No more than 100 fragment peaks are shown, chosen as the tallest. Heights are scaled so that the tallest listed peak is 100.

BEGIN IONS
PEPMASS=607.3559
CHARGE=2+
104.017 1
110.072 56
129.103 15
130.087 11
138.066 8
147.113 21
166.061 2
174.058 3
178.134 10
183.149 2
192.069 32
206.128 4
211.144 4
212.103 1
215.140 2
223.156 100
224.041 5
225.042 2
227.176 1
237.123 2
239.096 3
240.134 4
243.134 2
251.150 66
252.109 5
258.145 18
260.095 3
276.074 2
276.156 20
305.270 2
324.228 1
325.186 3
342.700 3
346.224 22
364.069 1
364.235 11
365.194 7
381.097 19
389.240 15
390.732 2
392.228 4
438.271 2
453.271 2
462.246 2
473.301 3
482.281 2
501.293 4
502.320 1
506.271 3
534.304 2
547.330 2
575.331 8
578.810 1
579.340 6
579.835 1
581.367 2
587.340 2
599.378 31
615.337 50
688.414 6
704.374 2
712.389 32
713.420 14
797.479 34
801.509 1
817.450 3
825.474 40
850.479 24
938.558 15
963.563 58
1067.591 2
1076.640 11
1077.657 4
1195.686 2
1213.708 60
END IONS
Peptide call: HILHNPLLEK (secure, 99%)
Chemical formula: C56H92N16O14; Bonds covered: 9 of 9; Source protein: Cystathionine beta-lyase PatB (patB, Q08432); Protein's organism: Bacillus subtilis; Measured neutral mass: 1212.697 Da; Residues whose order the peaks leave open: none
Annotation:
223.156 → a2
251.150 → b2
1213.708 → p
963.563 → y8
110.072 → imm H
615.337 → b5
825.474 → b7
797.479 → a7
712.389 → b6
599.378 → y5
850.479 → y7
346.224 → b3-H2O
147.113 → y1
276.156 → y2
258.145 → y2-H2O
129.103 → y1-H2O
938.558 → b8
389.240 → y3
713.420 → y6
364.235 → b3
1076.640 → y9
130.087 → y1-NH3
365.194 → int LHN
252.109 → int HN
501.293 → b4
211.144 → int PL
325.186 → int NPL
473.301 → a4
534.304 → b9++
1067.591 → b9
482.281 → y8++
453.271 → int PLLE
243.134 → int LE
462.246 → int LHNP
438.271 → int NPLL
183.149 → int PL-CO
587.340 → a5
215.140 → int LE-CO
581.367 → y5-H2O
227.176 → int IL
324.228 → int PLL
212.103 → int NP
502.320 → y4

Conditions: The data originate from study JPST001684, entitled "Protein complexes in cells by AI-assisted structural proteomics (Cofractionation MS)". Sample origin: Bacillus subtilis subsp. subtilis str. 168. Experimental condition: strain: 168. Enzyme used for proteolysis: trypsin. The peptides were measured on Q Exactive.